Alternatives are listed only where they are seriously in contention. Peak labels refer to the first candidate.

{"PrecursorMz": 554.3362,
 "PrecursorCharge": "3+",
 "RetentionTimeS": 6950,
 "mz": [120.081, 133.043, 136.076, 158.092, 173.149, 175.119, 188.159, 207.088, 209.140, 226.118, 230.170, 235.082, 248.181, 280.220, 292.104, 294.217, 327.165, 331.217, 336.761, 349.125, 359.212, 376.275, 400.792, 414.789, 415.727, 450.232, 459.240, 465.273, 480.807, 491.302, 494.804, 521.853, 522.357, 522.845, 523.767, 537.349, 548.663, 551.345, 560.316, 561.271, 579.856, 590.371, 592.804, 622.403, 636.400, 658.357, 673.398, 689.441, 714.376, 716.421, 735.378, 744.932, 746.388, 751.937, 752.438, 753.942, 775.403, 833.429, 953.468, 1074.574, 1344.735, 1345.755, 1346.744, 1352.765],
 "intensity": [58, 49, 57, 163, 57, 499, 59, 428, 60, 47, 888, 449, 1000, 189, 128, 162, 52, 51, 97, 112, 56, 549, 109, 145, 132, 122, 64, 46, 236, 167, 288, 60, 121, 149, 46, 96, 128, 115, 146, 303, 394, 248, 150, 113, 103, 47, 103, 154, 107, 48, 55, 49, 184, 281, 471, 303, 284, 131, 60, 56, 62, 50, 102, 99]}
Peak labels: 175.119 y1 +R, 560.316 y5, 673.398 y6 +L, 833.429 y7 +C(cam), 1074.574 y9 +LQ, 294.217 b1^2 +(tmt)-K(tmt), 414.789 b3^2 +LQ, 494.804 b4^2 +C(cam), 551.345 b5^2 +L, 579.856 b6^2 +G, 636.400 b7^2 +L, 158.092 y1-NH3, 548.663 prec-NH3^3, 133.043 immonium C(cam), 230.170 whole tag
Candidate: (tmt)-K(tmt)LQC(cam)LGLQSR
Match confidence: 0.99
PTMs: a TMT 6/10/11-plex tag on the N-terminus, a TMT 6/10/11-plex tag on K1 and carbamidomethylation on C4
Molecular formula: C66[13C]8H131N19[15N]2O19S
Monoisotopic mass: 1659.9860 Da
Precursor error: +0.5 ppm
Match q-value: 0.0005
Protein's organism: Homo sapiens
Measured neutral mass: 1659.987 Da

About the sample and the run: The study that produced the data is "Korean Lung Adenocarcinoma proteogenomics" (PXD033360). In terms of species, the sample is from Homo sapiens. Peptides were generated by digestion with trypsin. The spectra come from Q Exactive, and fragmentation was by HCD.